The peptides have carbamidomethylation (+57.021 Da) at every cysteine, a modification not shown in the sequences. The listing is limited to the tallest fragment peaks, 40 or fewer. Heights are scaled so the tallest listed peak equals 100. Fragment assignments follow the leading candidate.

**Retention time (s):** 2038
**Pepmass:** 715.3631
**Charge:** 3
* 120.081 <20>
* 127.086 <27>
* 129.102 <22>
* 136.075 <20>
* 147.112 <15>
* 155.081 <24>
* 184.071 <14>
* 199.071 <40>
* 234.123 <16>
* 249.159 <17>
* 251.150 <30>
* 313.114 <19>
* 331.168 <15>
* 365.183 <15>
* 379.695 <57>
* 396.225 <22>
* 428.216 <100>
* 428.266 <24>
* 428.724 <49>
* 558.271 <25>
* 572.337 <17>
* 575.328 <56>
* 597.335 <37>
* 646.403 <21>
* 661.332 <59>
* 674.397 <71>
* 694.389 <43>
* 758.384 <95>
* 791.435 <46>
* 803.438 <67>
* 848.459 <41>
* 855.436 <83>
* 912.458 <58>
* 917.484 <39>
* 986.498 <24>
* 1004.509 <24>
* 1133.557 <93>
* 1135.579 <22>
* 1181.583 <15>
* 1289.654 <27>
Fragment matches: 120.081 imm(F), 127.086 int. GP-CO, 129.102 y1-H2O, 147.112 y1, 155.081 int. GP, 331.168 y6 2+, 365.183 y3, 379.695 y7 2+, 558.271 b11-H2O 2+, 575.328 b5, 597.335 y6-CH4SO, 646.403 a6, 661.332 y6, 674.397 b6, 694.389 y7-CH4SO, 758.384 y7, 791.435 y8-CH4SO, 803.438 b7, 848.459 y9-CH4SO, 855.436 y8, 912.458 y9, 917.484 b9, 986.498 b10-H2O, 1004.509 b10, 1133.557 b11, 1289.654 b13
ID: RTAVFVEGGSEVGPPPAQAM(+15.99)K
ID confidence: 0.99
Formula: C93H150N26O30S | Error: -2.7 ppm | Share of listed intensity explained: 73% | Source protein: BBSome complex member BBS1 (BBS1, Q8NFJ9) | Residues: 404-424 | Taxon: Homo sapiens | Residues the ladder does not order: R1-F5, P16-Q18, A19-M20

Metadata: The sample analysed here came from Homo sapiens. Digest: trypsin. The peptide ions were fragmented by HCD.